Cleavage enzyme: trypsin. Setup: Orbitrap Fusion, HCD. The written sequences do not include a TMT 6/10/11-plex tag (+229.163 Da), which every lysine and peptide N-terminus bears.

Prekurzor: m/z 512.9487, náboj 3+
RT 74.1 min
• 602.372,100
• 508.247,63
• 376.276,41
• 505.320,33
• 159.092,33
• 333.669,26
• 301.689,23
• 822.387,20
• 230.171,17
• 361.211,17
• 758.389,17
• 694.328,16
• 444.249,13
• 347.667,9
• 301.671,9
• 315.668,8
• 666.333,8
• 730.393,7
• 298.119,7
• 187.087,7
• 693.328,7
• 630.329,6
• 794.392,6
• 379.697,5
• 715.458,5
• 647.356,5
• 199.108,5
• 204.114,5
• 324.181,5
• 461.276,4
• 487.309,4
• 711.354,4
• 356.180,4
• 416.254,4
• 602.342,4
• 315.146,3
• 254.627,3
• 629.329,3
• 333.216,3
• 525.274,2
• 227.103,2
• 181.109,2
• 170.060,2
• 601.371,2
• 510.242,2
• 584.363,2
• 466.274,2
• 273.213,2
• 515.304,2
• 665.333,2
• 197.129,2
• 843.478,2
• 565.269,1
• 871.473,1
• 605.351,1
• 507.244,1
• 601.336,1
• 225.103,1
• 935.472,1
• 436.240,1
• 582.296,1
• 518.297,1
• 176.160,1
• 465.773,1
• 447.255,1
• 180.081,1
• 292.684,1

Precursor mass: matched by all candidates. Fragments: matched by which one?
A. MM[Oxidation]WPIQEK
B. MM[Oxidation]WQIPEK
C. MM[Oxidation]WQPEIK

Select B (MM[Oxidation]WQIPEK).

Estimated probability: 98%
Peak assignments:
y1	376.28
y2	505.32
y3	602.37
y3(2+)	301.69
y4	715.46
y6(2+)	515.30
b1	361.21
b2	508.25
b3	694.33
b4	822.39
b5	935.47
y2-H2O	487.31
y3-H2O	584.36
y3-H2O(2+)	292.68
b2-CH4SO	444.25
b3-CH4SO	630.33
b4-CH4SO	758.39
b5-CH4SO	871.47
a1	333.22
a3	666.33
a4	794.39
internal PE-CO	199.11
internal PE	227.10
internal WQ	315.15
imm W	159.09
cleaved tag	230.17